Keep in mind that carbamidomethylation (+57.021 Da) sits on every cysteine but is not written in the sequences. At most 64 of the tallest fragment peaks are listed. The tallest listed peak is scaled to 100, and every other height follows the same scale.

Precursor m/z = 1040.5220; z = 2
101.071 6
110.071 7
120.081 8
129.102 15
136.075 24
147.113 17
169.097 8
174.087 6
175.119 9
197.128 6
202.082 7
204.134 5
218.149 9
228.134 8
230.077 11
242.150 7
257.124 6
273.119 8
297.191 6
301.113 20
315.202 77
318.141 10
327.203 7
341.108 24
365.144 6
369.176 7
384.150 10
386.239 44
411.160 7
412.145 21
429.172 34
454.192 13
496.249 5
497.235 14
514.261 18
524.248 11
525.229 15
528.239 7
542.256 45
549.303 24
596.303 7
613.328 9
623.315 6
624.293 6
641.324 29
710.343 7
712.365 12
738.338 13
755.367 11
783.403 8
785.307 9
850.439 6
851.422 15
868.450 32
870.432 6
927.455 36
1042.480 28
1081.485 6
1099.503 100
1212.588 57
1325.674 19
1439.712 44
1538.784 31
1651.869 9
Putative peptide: N(+0.98)GGAQIVNLLGDGSAYYAPAK [good, 95%]
Chemical formula: C92H142N24O31; Precursor mass error: +1.0 ppm; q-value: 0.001; Precursor neutral mass: 2079.029 Da; Order not shown by the fragments: N1-G3
Explained peaks: 147.113 (y1); 218.149 (y2); 315.202 (y3); 386.239 (y4); 549.303 (y5); 712.365 (y6); 783.403 (y7); 870.432 (y8); 927.455 (y9); 1042.480 (y10); 1099.503 (y11); 1212.588 (y12); 1325.674 (y13); 1439.712 (y14); 1538.784 (y15); 1651.869 (y16); 230.077 (b3); 301.113 (b4); 429.172 (b5); 542.256 (b6); 641.324 (b7); 755.367 (b8); 868.450 (b9); 129.102 (y1-H2O); 297.191 (y3-H2O); 1081.485 (y11-H2O); 411.160 (b5-H2O); 412.145 (b5-NH3); 524.248 (b6-H2O); 525.229 (b6-NH3); 623.315 (b7-H2O); 624.293 (b7-NH3); 738.338 (b8-NH3); 850.439 (b9-H2O); 851.422 (b9-NH3); 202.082 (a3); 273.119 (a4); 514.261 (a6); 613.328 (a7); 169.097 (int. AP); 228.134 (int. NL); 242.150 (int. QI); 257.124 (int. GAQ); 327.203 (int. IVN); 101.071 (Imm-Q); 136.075 (Imm-Y)

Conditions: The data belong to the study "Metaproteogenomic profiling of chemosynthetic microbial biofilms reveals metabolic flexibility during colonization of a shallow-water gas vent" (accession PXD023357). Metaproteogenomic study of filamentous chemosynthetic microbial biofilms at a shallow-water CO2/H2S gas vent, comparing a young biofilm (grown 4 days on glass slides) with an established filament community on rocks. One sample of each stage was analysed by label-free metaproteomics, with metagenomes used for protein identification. Recorded for this sample: organism: microbial mat metagenome (Epsilon- and Gammaproteobacteria); material: filamentous microbial biofilm; setting: shallow-water marine gas vent, about 3 m depth; extract: total protein, Laemmli buffer and urea, in-gel trypsin digest; method: label-free nanoLC-MS/MS, C18, Q Exactive HF, data-dependent acquisition. enzyme=trypsin.